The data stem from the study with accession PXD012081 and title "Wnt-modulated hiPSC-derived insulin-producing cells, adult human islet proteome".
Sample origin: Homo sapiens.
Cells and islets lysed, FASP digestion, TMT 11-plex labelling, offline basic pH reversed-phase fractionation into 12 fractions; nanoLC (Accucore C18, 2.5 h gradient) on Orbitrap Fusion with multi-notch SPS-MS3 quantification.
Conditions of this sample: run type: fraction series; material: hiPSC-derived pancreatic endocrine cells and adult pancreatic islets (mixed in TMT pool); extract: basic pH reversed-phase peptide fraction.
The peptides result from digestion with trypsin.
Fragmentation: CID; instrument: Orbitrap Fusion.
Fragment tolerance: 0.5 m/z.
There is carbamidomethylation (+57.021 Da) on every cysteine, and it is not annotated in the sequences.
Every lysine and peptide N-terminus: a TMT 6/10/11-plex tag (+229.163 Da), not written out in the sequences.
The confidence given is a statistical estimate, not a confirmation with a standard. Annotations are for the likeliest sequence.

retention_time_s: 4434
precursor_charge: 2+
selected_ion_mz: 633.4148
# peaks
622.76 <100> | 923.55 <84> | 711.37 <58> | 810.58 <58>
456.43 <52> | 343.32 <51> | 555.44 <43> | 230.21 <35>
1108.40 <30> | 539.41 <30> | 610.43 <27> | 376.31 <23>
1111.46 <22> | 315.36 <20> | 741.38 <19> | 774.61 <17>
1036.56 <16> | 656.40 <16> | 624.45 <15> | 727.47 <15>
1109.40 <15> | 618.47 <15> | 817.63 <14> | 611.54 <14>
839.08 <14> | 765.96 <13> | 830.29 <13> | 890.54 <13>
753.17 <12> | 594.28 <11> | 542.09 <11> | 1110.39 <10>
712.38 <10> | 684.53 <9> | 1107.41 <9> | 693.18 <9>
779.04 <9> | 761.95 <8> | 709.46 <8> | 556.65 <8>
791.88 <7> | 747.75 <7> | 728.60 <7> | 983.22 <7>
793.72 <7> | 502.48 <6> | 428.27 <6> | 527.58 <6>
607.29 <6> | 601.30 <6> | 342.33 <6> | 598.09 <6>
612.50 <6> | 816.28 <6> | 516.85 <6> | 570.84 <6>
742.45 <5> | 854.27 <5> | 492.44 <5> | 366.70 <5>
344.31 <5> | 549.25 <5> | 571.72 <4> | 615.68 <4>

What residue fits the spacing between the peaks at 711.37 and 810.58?
Difference 99.21, in line with valine (V) (residue mass 99.07).

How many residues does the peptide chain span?
Its length is 7 residues.

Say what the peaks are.
923.55 y6 | 711.37 y4 | 810.58 y5 | 456.43 b2 | 343.32 b1 | 555.44 b3 | 539.41 y2 | 610.43 y3 | 376.31 y1 | 315.36 a1 | 656.40 b4 | 624.45 parent-H2O++ | 727.47 b5 | 611.54 y3 13C | 890.54 b6 | 712.38 y4 13C | 709.46 b5-H2O | 728.60 b5 13C | 527.58 a3

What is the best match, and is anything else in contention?
IIVTAYK, 99%

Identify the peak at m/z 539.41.
The signal at m/z 539.41 is annotated y2: the last 2 residues (YK), charge 1+.

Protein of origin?
Retinoblastoma-associated protein (RB1, P06400), residues 723 to 729.

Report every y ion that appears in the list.
y1, y2, y3, y4, y5 and y6.